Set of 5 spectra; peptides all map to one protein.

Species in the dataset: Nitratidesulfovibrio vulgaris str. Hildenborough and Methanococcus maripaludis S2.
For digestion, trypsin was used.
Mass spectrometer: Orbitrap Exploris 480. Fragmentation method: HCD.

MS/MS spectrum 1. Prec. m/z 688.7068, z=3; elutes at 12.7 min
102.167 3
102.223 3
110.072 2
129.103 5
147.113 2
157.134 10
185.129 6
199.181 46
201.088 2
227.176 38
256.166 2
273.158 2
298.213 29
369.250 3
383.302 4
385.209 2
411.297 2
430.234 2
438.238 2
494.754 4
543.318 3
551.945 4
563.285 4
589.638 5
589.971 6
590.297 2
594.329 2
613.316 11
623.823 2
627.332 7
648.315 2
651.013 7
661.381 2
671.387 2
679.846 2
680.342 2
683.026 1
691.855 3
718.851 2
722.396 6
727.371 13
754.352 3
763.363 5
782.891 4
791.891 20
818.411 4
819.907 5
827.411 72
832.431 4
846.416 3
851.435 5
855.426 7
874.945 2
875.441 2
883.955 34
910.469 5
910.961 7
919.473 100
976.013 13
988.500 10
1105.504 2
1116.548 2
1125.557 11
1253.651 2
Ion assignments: imm H (110.072), y1-H2O (129.103), y1 (147.113), internal LA-CO (157.134), internal LA (185.129), a2 (199.181), internal AE (201.088), b2 (227.176), internal AIA (256.166), b3 (298.213), internal LAIA (369.250), a4 (383.302), internal AIAE (385.209), b4 (411.297), y3 (438.238), y7++ (494.754), y8++ (563.285), y14+++ (589.638), y14+++ isotope (589.971), y15+++ (613.316), y9++ (627.332), y16+++ (651.013), parent-NH3+++ (683.026), y10++ (691.855), y11-NH3++ (718.851), y5 (722.396), y11++ (727.371), y12-H2O++ (782.891), y12++ (791.891), y13-H2O++ (818.411), y13++ (827.411), y6 (851.435), y14-H2O++ (874.945), y14-NH3++ (875.441), y14++ (883.955), y15-H2O++ (910.469), y15-NH3++ (910.961), y15++ (919.473), y16++ (976.013), y7 (988.500), y8 (1125.557), y9 (1253.651)
Match: LLAIAEAEKHHEQRYQK (99%)

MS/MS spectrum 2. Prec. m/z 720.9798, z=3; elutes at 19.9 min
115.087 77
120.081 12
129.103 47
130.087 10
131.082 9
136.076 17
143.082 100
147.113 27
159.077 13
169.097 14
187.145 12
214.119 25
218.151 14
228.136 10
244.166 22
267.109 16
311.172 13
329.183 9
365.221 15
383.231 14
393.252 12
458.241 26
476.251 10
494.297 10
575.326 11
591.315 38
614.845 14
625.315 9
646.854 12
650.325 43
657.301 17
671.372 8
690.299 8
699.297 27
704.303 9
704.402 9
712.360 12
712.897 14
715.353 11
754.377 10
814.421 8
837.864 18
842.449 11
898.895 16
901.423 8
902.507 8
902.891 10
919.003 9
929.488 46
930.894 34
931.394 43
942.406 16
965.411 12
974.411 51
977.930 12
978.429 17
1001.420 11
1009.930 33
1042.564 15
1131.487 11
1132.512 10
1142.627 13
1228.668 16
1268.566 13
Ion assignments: a2 (115.087), imm F (120.081), y1-H2O (129.103), y1-NH3 (130.087), internal AS-CO (131.082), imm Y (136.076), b2 (143.082), y1 (147.113), internal AS (159.077), b3 (214.119), y2 (218.151), internal EH (267.109), y3 (365.221), y4-H2O (476.251), y5 (591.315), y11-H2O++ (690.299), y6 (754.377), y13++ (837.864), y15-CH4SO++ (898.895), y7 (901.423), y15++ (930.894), y15++ isotope (931.394), y16-CH4SO++ (942.406), y16-H2O++ (965.411), y16++ (974.411), y17-CH4SO++ (977.930), y17-CH4SO++ isotope (978.429), y17-NH3++ (1001.420), y17++ (1009.930), y10 (1268.566)
Match: AAASGENYEHTEM[Oxidation]YPEFAK (99%)

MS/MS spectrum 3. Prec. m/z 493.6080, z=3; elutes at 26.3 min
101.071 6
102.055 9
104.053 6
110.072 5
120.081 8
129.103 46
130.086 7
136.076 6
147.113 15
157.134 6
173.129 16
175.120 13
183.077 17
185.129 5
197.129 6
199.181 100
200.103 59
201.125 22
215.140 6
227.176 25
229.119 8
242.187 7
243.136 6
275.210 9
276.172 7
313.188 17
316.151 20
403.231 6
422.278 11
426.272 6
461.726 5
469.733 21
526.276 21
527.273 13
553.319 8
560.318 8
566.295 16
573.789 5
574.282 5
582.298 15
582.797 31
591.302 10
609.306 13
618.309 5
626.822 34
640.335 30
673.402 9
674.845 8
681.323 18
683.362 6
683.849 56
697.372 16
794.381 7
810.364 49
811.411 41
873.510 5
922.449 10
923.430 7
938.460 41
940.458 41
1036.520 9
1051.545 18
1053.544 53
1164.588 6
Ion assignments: imm Q (101.071), imm E (102.055), imm M (104.053), imm F (120.081), y1-H2O (129.103), y1-NH3 (130.086), y1 (147.113), internal IA-CO (157.134), internal IA (185.129), a2 (199.181), internal AQ (200.103), internal LE-CO (215.140), b2 (227.176), internal LE (243.136), y2 (275.210), internal FK (276.172), internal IAQ (313.188), y3 (422.278), b4 (426.272), y8-H2O++ (461.726), y9++ (527.273), y4 (553.319), y10-H2O++ (582.298), y10-NH3++ (582.797), y10++ (591.302), y11-NH3++ (618.309), y11++ (626.822), y12++ (683.362), y6 (697.372), y7-NH3 (794.381), y7 (811.411), y8-H2O (922.449), y8-NH3 (923.430), y8 (940.458), y9-NH3 (1036.520), y9 (1053.544)
Match: LIAQLENGSMFKK (99%)

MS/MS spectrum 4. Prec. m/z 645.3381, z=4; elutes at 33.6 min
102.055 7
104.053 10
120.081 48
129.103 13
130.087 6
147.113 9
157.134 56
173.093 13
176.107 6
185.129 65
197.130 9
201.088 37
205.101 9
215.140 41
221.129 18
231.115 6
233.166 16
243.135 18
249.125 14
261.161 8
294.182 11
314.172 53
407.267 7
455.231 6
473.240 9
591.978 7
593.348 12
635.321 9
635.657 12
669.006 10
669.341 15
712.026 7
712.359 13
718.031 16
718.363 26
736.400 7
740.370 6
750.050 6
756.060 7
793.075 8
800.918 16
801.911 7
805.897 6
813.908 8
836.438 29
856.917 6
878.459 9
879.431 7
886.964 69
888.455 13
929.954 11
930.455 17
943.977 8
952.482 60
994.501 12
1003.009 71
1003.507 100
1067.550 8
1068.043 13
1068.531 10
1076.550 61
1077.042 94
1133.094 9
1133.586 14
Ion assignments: imm E (102.055), imm M (104.053), imm F (120.081), y1-H2O (129.103), y1-NH3 (130.087), y1 (147.113), a2 (157.134), internal TA (173.093), b2 (185.129), internal AE (201.088), internal EI-CO (215.140), internal FT-CO (221.129), internal FT-H2O (231.115), internal IF-CO (233.166), internal EI (243.135), internal FT (249.125), internal IF (261.161), y2 (294.182), b3 (314.172), y3 (407.267), y4 (593.348), y15+++ (635.321), y15+++ isotope (635.657), y16+++ (669.006), y16+++ isotope (669.341), y17+++ (718.031), y17+++ isotope (718.363), y11++ (736.400), y12++ (800.918), y13++ (836.438), y14-NH3++ (878.459), y14++ (886.964), y15-NH3++ (943.977), y15++ (952.482), y16-NH3++ (994.501), y16++ (1003.009), y16++ isotope (1003.507), y17++ (1076.550), y18++ (1133.094), y18++ isotope (1133.586)
Match: IAEIFTMTAEQEREHAKWLFK (99%)

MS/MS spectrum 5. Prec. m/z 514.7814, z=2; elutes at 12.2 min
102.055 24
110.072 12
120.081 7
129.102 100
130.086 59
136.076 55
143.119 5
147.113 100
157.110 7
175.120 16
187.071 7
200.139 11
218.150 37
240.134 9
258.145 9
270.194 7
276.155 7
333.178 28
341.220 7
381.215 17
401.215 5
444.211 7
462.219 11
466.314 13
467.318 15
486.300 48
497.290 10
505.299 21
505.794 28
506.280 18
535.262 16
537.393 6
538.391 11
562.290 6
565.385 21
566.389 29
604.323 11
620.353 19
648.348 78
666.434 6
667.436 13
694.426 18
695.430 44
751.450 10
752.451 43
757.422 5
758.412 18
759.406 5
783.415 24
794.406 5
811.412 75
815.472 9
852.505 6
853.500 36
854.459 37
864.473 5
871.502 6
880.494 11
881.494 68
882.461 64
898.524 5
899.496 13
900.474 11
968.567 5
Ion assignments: y1-H2O (129.102), y1-NH3 (130.086), imm Y (136.076), y1 (147.113), y2-H2O (200.139), y2 (218.150), y3 (381.215), b4 (535.262), a5 (620.353), b5 (648.348), y6 (758.412), a6 (783.415), b6 (811.412)
Match: NRYTIYAK (99%)
Probably co-isolated: RLPVVEGEK/2 at m/z 513.80, with b2 (270.194), y2 (276.155), y3 (333.178), y4 (462.219), b4 (466.314), b5 (565.385), b6 (694.426), b7 (751.450), b8 (880.494)

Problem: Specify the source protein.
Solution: Rubrerythrin (MMP0633, Q6LZJ4, Methanococcus maripaludis).

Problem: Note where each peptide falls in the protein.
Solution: NRYTIYAK (20-27), IAEIFTMTAEQEREHAKWLFK (37-57), AAASGENYEHTEMYPEFAK (91-109), LLAIAEAEKHHEQRYQK (123-139), LIAQLENGSMFKK (140-152).

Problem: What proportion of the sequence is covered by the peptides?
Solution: Of the 193 residues in the protein, the peptides cover 78, or 40%.